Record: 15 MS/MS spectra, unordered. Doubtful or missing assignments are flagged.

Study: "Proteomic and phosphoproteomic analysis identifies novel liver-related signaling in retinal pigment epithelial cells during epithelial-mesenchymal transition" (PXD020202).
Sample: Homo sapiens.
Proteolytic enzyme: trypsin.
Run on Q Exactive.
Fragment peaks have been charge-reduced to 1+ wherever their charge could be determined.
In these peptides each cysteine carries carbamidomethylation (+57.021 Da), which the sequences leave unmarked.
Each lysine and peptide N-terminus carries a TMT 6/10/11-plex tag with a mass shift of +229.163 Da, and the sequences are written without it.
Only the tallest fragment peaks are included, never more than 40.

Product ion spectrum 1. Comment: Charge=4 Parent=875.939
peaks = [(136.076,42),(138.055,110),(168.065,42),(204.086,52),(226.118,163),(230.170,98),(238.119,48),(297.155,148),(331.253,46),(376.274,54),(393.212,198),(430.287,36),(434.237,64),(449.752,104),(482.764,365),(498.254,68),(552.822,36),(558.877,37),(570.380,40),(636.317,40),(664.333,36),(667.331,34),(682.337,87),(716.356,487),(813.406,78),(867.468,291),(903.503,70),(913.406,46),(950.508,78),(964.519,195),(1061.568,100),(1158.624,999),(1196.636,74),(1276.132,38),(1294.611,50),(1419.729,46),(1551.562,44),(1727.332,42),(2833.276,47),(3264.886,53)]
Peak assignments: 867.468 [y9]; 434.237 [y9 2+]; 964.519 [y10 +P]; 482.764 [y10 2+]; 1061.568 [y11 +P]; 1158.624 [y12 +P]; 430.287 [b2 +TV]; 1294.611 [b10]; 716.356 [b5-H3PO4]; 813.406 [b6-H3PO4]; 1196.636 [b10-H3PO4]; 226.118 [QP internal]; 297.155 [AQP internal]; 498.254 [PSAEL internal]; 230.170 [intact tag]
Sequences that fit:
  TVCGS[+79.9663]PLAAQPSPSAELPQAAPPPPGSPSLPGR (90%)
Cleavages seen: 6 of 32 | Source protein: Myocardin-related transcription factor A (MRTFA, Q969V6) | Protein's organism: Homo sapiens | Neutral mass: 3499.727 Da | Stretches of unproven order: T1-V2, C3-Q10, P11-A21, P25-R33

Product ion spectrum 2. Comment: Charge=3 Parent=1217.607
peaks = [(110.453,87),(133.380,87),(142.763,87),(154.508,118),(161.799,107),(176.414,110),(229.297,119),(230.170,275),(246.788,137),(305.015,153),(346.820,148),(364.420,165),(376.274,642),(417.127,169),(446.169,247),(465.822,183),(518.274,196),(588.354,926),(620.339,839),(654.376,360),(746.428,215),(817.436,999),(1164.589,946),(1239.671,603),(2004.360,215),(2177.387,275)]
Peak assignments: 376.274 [y1 +K]; 588.354 [y3 +PD]; 746.428 [y5 +AS]; 1239.671 [y10]; 620.339 [y10 2+]; 654.376 [b4]; 817.436 [b5 +Y]; 1164.589 [b8 +FAE]; 446.169 [PSNM[+15.9949] internal]; 230.170 [intact tag]
Sequences that fit:
  NPVNYFAEVEQIAFDPSNM[+15.9949]PPGIEASPDK (90%)
Cleavages seen: 7 of 28 | Source protein: Catalase (CAT, P04040) | Protein's organism: Homo sapiens | Neutral mass: 3649.799 Da | Stretches of unproven order: N1-N4, F6-E8, V9-M19, P20-E24, A25-S26, P27-D28

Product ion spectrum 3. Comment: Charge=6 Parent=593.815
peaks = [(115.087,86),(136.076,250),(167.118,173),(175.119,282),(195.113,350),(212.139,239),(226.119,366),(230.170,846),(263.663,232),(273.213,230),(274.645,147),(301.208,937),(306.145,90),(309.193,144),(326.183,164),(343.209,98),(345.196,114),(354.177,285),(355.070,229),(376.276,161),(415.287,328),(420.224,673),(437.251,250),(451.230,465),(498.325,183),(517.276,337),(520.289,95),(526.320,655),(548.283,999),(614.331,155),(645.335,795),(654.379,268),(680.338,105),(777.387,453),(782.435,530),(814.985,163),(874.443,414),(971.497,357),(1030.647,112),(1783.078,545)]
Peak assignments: 175.119 [y1 +R]; 343.209 [y3 +PA]; 680.338 [y6 +SYS]; 777.387 [y7 +P]; 874.443 [y8 +P]; 971.497 [y9 +P]; 301.208 [b1 +A]; 526.320 [b3 +PQ]; 654.379 [b4 +Q]; 782.435 [b5 +Q]; 326.183 [y3-NH3]; 273.213 [a1]; 498.325 [a3]; 354.177 [PQQ internal]; 420.224 [QPPP internal]; 451.230 [QQPP internal]; 517.276 [PPPPQ internal]; 548.283 [PPPQQ internal]; 614.331 [PPPPQP internal]; 645.335 [PPPQQP internal]; 136.076 [imm Y]; 230.170 [intact tag]
Sequences that fit:
  APQQQPPPQQPPPPQPPPQQPPPPPSYSPAR (90%)
Cleavages seen: 10 of 30 | Source protein: Heterogeneous nuclear ribonucleoprotein U-like protein 1 (HNRNPUL1, Q9BUJ2) | Protein's organism: Homo sapiens | Neutral mass: 3556.846 Da | Stretches of unproven order: P2-Q3, P6-P22, S26-S28, P29-A30

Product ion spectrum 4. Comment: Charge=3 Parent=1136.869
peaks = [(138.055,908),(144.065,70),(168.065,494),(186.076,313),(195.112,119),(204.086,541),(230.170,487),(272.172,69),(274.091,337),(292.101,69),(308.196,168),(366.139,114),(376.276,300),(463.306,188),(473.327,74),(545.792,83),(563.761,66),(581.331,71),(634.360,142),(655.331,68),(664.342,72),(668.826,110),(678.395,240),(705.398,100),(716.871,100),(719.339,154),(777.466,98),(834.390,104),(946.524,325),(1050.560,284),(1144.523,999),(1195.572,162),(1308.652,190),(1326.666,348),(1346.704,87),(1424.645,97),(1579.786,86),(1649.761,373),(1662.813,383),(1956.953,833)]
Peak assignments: 376.276 [y1 +K]; 463.306 [y2 +S]; 678.395 [y4 +TN]; 777.466 [y5 +V]; 1050.560 [y8 +GSE]; 1308.652 [y10 +EE]; 1649.761 [y13 +PED]; 1956.953 [y16 +PPL]; 1144.523 [b8-H3PO4]; 1424.645 [b24-H3PO4 2+]; 308.196 [PLP internal]; 230.170 [intact tag]
Sequences that fit:
  ERECS[+79.9663]PSSPLPPLPEDEEGSEVTNSK (45%)
  ERECSPSS[+79.9663]PLPPLPEDEEGSEVTNSK (35%)
  ERECSPS[+79.9663]SPLPPLPEDEEGSEVTNSK (10%)
Source protein: Protein lin-37 homolog (LIN37, Q96GY3) | Protein's organism: Homo sapiens | Neutral mass: 3407.585 Da

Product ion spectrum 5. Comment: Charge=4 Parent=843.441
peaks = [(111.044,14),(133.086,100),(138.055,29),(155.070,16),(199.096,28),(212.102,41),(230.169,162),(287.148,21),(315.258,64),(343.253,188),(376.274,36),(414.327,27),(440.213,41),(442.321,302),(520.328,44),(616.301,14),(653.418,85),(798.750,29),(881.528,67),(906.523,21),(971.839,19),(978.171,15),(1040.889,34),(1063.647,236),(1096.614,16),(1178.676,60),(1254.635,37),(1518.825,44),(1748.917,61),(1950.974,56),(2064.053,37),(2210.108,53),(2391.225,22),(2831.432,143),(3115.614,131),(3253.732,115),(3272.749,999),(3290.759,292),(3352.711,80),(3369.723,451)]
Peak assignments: 376.274 [y1 +K]; 520.328 [y3 +SG]; 1063.647 [y6 +GKE]; 1178.676 [y7 +D]; 616.301 [y12 3+]; 343.253 [b1 +I]; 442.321 [b2 +V]; 653.418 [b4 +PN]; 881.528 [b6 +ID]; 1096.614 [b9 +AGS]; 1518.825 [y10-H3PO4]; 1748.917 [y12-H3PO4]; 1950.974 [y14-H3PO4]; 2064.053 [y15-H3PO4]; 2831.432 [y23-H3PO4]; 2210.108 [b19-H3PO4]; 315.258 [a1]; 414.327 [a2]; 440.213 [PNID internal]; 230.169 [intact tag]
Sequences that fit:
  IVPNIDAGSIISDTERS[+79.9663]DDGKESGK (75%)
  IVPNIDAGSIISDT[+79.9663]ERSDDGKESGK (15%)
  IVPNIDAGSIIS[+79.9663]DTERSDDGKESGK (5%)
Source protein: Neurobeachin (NBEA, Q8NFP9) | Protein's organism: Homo sapiens | Neutral mass: 3369.735 Da

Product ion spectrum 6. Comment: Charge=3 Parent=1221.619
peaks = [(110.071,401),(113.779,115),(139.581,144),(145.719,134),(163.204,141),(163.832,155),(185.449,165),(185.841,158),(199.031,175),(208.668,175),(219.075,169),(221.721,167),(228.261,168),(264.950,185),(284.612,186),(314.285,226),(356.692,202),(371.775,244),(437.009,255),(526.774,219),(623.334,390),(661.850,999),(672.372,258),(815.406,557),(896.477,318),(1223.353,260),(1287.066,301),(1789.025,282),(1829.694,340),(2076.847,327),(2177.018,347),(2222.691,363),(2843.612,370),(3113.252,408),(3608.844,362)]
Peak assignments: 623.334 [y3 +CSK]; 815.406 [b6]; 661.850 [b11 2+]; 896.477 [b15 2+]; 110.071 [imm H]
Sequences that fit:
  DNAAVDGISLHLQDICPLLYSTDDAICSK (60%)
Neutral mass: 3661.835 Da

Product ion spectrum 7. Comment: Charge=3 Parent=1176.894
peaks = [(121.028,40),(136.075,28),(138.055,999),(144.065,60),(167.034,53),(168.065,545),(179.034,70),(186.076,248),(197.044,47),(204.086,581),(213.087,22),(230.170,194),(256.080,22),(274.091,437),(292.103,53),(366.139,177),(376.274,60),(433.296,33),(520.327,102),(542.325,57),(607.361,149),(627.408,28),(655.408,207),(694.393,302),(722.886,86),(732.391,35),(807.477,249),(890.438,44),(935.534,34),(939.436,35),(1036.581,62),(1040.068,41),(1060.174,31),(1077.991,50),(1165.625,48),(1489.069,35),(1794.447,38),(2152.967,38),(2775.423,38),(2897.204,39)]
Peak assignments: 376.274 [y1 +K]; 433.296 [y2 +G]; 520.327 [y3 +S]; 607.361 [y4 +S]; 694.393 [y5 +S]; 807.477 [y6 +L]; 935.534 [y7 +Q]; 1036.581 [y8 +T]; 1165.625 [y9 +E]; 939.436 [b14 2+]; 542.325 [b3-H3PO4]; 655.408 [b4-H3PO4]; 722.886 [b11-H3PO4 2+]; 890.438 [b14-H3PO4 2+]; 2152.967 [b17-H3PO4]; 136.075 [imm Y]; 230.170 [intact tag]
Sequences that fit:
  RSS[+79.9663]LPSFETLDYGDEEDIETQLSSSGK (40%)
  RS[+79.9663]SLPSFETLDYGDEEDIETQLSSSGK (30%)
  RSSLPSFET[+79.9663]LDYGDEEDIETQLSSSGK (15%)
  RSSLPS[+79.9663]FETLDYGDEEDIETQLSSSGK (10%)
Source protein: Centrosomal protein of 89 kDa (CEP89, Q96ST8) | Protein's organism: Homo sapiens | Neutral mass: 3527.660 Da

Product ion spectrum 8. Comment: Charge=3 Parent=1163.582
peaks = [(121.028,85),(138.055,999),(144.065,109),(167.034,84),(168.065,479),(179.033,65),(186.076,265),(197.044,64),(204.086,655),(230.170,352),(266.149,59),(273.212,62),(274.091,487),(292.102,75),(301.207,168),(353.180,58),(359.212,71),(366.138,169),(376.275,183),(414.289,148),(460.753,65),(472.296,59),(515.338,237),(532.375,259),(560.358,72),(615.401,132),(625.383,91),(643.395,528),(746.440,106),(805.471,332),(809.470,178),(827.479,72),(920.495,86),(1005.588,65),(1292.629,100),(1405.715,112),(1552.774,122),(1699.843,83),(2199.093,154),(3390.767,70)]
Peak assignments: 376.275 [y1 +K]; 532.375 [y2 +R]; 805.471 [y5 +SAD]; 920.495 [y6 +D]; 460.753 [y6 2+]; 1292.629 [y9 +QED]; 1405.715 [y10 +L]; 1552.774 [y11 +F]; 1699.843 [y12 +F]; 301.207 [b1 +A]; 414.289 [b2 +L]; 515.338 [b3 +T]; 643.395 [b4 +Q]; 827.479 [b6 +PS]; 625.383 [b4-H2O]; 809.470 [b6-H2O]; 1005.588 [b8-H2O]; 273.212 [a1]; 615.401 [a4]; 230.170 [intact tag]
Sequences that fit:
  ALTQPSPVST[+79.9663]PSSVQFFLQEDDSADRK (35%)
  ALTQPS[+79.9663]PVSTPSSVQFFLQEDDSADRK (30%)
  ALTQPSPVS[+79.9663]TPSSVQFFLQEDDSADRK (15%)
  ALTQPSPVSTPS[+79.9663]SVQFFLQEDDSADRK (10%)
Source protein: Anion exchange protein 2 (SLC4A2, P04920) | Protein's organism: Homo sapiens | Neutral mass: 3487.724 Da

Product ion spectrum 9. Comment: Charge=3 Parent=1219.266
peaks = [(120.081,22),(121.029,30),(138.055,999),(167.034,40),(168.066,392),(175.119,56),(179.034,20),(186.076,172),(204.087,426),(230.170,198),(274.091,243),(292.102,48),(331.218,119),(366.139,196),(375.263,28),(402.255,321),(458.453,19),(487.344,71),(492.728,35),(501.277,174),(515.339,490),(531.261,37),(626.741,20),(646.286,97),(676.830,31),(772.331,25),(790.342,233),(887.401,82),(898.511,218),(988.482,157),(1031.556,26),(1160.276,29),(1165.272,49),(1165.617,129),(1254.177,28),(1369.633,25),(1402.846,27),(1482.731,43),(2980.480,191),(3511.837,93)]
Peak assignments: 175.119 [y1 +R]; 331.218 [b1 +T]; 402.255 [b2 +A]; 515.339 [b3 +L]; 1031.556 [b9]; 501.277 [y5-CH4SO]; 988.482 [y10-CH4SO]; 487.344 [a3]; 120.081 [imm F]; 230.170 [intact tag]
Sequences that fit:
  TALPTSGSSAGELELLAGEVPARS[+79.9663]PGAFDM[+15.9949]SGVR (35%)
  TALPTSGSSAGELELLAGEVPARSPGAFDM[+15.9949]S[+79.9663]GVR (20%)
Neutral mass: 3654.776 Da

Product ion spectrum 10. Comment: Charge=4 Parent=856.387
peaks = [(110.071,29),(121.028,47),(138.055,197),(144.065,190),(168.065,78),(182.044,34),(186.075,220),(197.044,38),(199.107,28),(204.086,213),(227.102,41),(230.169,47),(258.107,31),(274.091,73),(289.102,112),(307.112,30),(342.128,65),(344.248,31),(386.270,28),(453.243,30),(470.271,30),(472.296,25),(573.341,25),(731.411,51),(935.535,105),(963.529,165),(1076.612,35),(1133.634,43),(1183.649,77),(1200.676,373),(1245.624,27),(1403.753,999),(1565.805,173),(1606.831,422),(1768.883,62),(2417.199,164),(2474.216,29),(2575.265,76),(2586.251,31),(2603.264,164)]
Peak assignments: 386.270 [b1 +R]; 963.529 [b7]; 1076.612 [b8 +L]; 1133.634 [b9 +G]; 2417.199 [b18-H3PO4]; 2474.216 [b19-H3PO4]; 2603.264 [b20-H3PO4]; 935.535 [a7]; 110.071 [imm H]; 230.169 [intact tag]
Sequences that fit:
  RPGTQGHLGPEKEEEES[+79.9663]DGEPEDSSTS (55%)
  RPGTQGHLGPEKEEEESDGEPEDS[+79.9663]STS (10%)
  RPGTQGHLGPEKEEEESDGEPEDSS[+79.9663]TS (10%)
  RPGTQGHLGPEKEEEESDGEPEDSST[+79.9663]S (5%)
Source protein: DIS3-like exonuclease 2 (DIS3L2, Q8IYB7) | Protein's organism: Homo sapiens | Neutral mass: 3421.519 Da

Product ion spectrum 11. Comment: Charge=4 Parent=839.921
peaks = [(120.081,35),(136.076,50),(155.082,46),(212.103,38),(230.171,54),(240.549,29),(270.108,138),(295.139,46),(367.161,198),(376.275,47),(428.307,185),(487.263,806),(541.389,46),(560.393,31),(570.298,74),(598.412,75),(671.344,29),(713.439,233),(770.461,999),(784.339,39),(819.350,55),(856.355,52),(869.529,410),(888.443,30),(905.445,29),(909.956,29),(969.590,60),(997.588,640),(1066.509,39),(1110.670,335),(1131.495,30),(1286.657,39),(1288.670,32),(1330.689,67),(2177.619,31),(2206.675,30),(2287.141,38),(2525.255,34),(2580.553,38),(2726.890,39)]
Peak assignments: 487.263 [y5]; 856.355 [y8 +STT[+79.9663]]; 428.307 [b2 +VV]; 541.389 [b3 +L]; 598.412 [b4 +G]; 713.439 [b5 +D]; 770.461 [b6 +G]; 869.529 [b7 +V]; 997.588 [b8 +Q]; 1110.670 [b9 +L]; 570.298 [y6-H3PO4]; 671.344 [y7-H3PO4]; 905.445 [y9-H3PO4]; 969.590 [a8]; 155.082 [PG internal]; 212.103 [PGG internal]; 270.108 [PGD internal]; 367.161 [PPGD internal]; 120.081 [imm F]; 136.076 [imm Y]; 230.171 [intact tag]
Sequences that fit:
  VVLGDGVQLPPGDYSTTPGGTLFSTT[+79.9663]PGGTR (85%)
Cleavages seen: 10 of 30 | Source protein: Eukaryotic translation initiation factor 4E-binding protein 1 (EIF4EBP1, Q13541) | Protein's organism: Homo sapiens | Neutral mass: 3355.655 Da | Stretches of unproven order: V1-V2, P10-F23, S24-T26, P27-R31

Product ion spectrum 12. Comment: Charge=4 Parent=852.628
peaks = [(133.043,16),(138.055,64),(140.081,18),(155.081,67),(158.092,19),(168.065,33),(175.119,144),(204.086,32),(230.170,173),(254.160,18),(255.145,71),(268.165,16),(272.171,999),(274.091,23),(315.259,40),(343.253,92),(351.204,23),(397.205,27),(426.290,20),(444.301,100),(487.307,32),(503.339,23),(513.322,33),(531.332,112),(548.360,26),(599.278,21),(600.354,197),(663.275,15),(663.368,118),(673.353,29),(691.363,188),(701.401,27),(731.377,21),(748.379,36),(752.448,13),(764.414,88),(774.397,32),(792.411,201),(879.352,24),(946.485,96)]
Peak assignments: 175.119 [y1 +R]; 272.171 [y2 +P]; 663.275 [y5 +M[+15.9949]ED]; 879.352 [y7 +TD]; 343.253 [b1 +L]; 444.301 [b2 +T]; 531.332 [b3 +S]; 691.363 [b4 +C]; 792.411 [b5 +T]; 946.485 [b7 +PG]; 158.092 [y1-NH3]; 254.160 [y2-H2O]; 255.145 [y2-NH3]; 599.278 [y5-CH4SO]; 426.290 [b2-H2O]; 513.322 [b3-H2O]; 673.353 [b4-H2O]; 774.397 [b5-H2O]; 315.259 [a1]; 503.339 [a3]; 663.368 [a4]; 764.414 [a5]; 155.081 [PG internal]; 268.165 [PGL internal]; 397.205 [PGLE internal]; 487.307 [EK internal]; 731.377 [EDEK internal]; 133.043 [imm C(cam)]; 230.170 [intact tag]
Sequences that fit:
  LTSCTPGLEDEKEAS[+79.9663]ENETDM[+15.9949]EDPR (85%)
Cleavages seen: 10 of 24 | Source protein: Nesprin-2 (SYNE2, Q8WXH0) | Protein's organism: Homo sapiens | Neutral mass: 3406.483 Da | Stretches of unproven order: P6-G7, L8-E18, T19-D20, M21-D23

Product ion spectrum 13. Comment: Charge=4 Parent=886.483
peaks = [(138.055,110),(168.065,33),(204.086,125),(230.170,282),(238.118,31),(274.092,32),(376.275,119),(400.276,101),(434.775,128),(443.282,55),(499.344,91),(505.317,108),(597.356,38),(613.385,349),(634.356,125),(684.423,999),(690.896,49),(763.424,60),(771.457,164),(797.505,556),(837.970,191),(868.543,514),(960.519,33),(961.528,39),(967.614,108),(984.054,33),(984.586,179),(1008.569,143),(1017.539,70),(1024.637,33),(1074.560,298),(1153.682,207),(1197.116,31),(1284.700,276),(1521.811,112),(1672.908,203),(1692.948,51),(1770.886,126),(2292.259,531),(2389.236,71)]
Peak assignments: 376.275 [y1 +K]; 505.317 [y2 +E]; 634.356 [y3 +E]; 960.519 [y6 +PTQ]; 1017.539 [y7 +G]; 1074.560 [y8 +G]; 1284.700 [y10 +PI]; 400.276 [b2 +VA]; 499.344 [b3 +V]; 613.385 [b4 +N]; 684.423 [b5 +A]; 797.505 [b6 +L]; 868.543 [b7 +A]; 967.614 [b8 +V]; 1024.637 [b9 +G]; 1153.682 [b10 +E]; 1521.811 [y13-H3PO4]; 2292.259 [y19-H3PO4]; 771.457 [PGTASK internal]; 230.170 [intact tag]; 961.528 [y6 13C]
Sequences that fit:
  VAVNALAVGEPGTASKPAS[+79.9663]PIGGPTQEEK (90%)
  VAVNALAVGEPGTAS[+79.9663]KPASPIGGPTQEEK (5%)
Cleavages seen: 16 of 28 | Source protein: E1A-binding protein p400 (EP400, Q96L91) | Protein's organism: Homo sapiens | Neutral mass: 3541.903 Da | Stretches of unproven order: V1-A2, P11-S19, P20-I21, P24-Q26

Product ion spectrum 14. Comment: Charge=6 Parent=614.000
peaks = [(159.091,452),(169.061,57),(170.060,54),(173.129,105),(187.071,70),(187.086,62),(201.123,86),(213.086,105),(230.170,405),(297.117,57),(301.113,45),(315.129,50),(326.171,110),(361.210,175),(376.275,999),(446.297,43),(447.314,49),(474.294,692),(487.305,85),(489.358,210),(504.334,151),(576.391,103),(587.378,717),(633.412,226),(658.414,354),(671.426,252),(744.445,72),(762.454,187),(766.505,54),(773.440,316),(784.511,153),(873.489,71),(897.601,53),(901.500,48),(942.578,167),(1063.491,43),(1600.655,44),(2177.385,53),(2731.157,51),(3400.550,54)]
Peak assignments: 376.275 [y1 +K]; 489.358 [y2 +L]; 576.391 [y3 +S]; 633.412 [y4 +G]; 762.454 [y5 +E]; 361.210 [b1 +M]; 474.294 [b2 +L]; 587.378 [b3 +L]; 658.414 [b4 +A]; 773.440 [b5 +D]; 901.500 [b6 +Q]; 744.445 [y5-H2O]; 873.489 [y6-NH3]; 446.297 [a2]; 173.129 [VT-CO internal]; 187.071 [AD internal]; 201.123 [VT internal]; 301.113 [DQG internal]; 315.129 [ADQ internal]; 487.305 [KE internal]; 159.091 [imm W]; 230.170 [intact tag]
Sequences that fit:
  MLLADQGQSWKEEVVTVETWQEGSLK (90%)
Cleavages seen: 11 of 25 | Source protein: Glutathione S-transferase P (GSTP1, P09211) | Protein's organism: Homo sapiens | Neutral mass: 3677.956 Da | Stretches of unproven order: G7-Q21

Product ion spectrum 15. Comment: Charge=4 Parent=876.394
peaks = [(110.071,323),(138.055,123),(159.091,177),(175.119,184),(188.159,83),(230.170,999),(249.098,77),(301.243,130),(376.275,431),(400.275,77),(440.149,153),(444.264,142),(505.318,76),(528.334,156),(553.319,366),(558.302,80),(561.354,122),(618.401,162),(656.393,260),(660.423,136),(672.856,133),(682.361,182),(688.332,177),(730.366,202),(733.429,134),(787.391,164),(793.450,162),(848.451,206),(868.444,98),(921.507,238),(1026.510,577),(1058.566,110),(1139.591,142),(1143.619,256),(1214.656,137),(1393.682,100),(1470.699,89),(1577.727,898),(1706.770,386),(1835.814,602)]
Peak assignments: 175.119 [y1 +R]; 553.319 [y4 +HQL]; 682.361 [y5 +E]; 868.444 [y6 +W]; 1026.510 [y8 +GT]; 1139.591 [y9 +L]; 1470.699 [y12 +DSE]; 400.275 [b2 +AV]; 528.334 [b3 +Q]; 656.393 [b4 +Q]; 793.450 [b5 +H]; 921.507 [b6 +Q]; 1058.566 [b7 +H]; 558.302 [b8 2+ +G]; 1393.682 [b10 +YD]; 688.332 [b10-H2O 2+]; 1577.727 [b12-H3PO4]; 1706.770 [b13-H3PO4]; 1835.814 [b14-H3PO4]; 110.071 [imm H]; 159.091 [imm W]; 230.170 [intact tag]
Sequences that fit:
  AVQQHQHGYDS[+79.9663]DEEVDSELGTWEHQLR (95%)
Cleavages seen: 15 of 26 | Source protein: SURP and G-patch domain-containing protein 1 (SUGP1, Q8IWZ8) | Protein's organism: Homo sapiens | Neutral mass: 3501.547 Da | Stretches of unproven order: A1-V2, Y9-D10, S11-V15, D16-E18, G20-T21, H24-L26